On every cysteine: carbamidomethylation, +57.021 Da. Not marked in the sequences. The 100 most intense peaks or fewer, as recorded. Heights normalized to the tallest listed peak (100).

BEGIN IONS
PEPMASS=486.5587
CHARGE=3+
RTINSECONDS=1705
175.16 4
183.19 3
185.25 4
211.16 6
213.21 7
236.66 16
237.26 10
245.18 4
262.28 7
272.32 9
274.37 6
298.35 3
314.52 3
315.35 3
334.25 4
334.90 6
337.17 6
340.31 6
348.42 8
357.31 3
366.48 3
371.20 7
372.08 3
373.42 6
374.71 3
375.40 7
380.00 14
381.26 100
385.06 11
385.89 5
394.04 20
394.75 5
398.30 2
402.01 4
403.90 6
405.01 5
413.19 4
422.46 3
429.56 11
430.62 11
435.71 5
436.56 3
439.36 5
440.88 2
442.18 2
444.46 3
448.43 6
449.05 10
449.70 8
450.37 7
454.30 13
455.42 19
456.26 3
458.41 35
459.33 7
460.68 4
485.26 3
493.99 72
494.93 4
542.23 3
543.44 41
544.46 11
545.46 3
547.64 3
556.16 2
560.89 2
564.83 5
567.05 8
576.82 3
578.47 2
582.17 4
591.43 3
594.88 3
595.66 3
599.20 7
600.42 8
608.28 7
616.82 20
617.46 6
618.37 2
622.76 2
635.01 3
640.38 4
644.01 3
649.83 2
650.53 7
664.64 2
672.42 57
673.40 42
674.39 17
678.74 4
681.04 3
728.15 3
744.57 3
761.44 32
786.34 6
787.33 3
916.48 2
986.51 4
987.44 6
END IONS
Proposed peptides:
  CHTNCLEAPLSR - 99%
Modified residues: only the fixed ones
Chemical formula: C58H96N20O20S2
Precursor mass error: -0.6 ppm
Backbone bonds with an ion: 6 of 11
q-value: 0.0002
Observed mass: 1456.654 Da
Residues the ladder does not order: C1-L6
Fragment matches:
ion	m/z
y1	175.16
y4^2	236.66
y2	262.28
y5^2	272.32
y3	375.40
b3-18	381.26
y4-18	454.30
y4-17	455.42
y4-17+i	456.26
b7^2	458.41
b8^2	493.99
y5	543.44
y5+i	544.46
y6	672.42
b6	786.34
b6+i	787.33
b8	986.51

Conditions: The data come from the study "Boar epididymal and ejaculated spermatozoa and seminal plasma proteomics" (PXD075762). The material is from Sus scrofa domesticus. SDS protein extraction, SDS-PAGE (4-20%) cut into 20 bands, in-gel digestion, C18 zip-tip cleanup; nanoLC (PepMap C18 50 cm, 90 min gradient) on LTQ Orbitrap Velos, positive DDA top-20 CID. Sample details: strain: Pietrain; material: ejaculated spermatozoa; health: mature fertile; fraction: gel band 3; extract: SDS extraction, SDS-PAGE in-gel tryptic digest. Protease used: trypsin. How were the spectra acquired? On LTQ Orbitrap Velos, using CID. The fragment scans are low resolution (about ±0.5 m/z).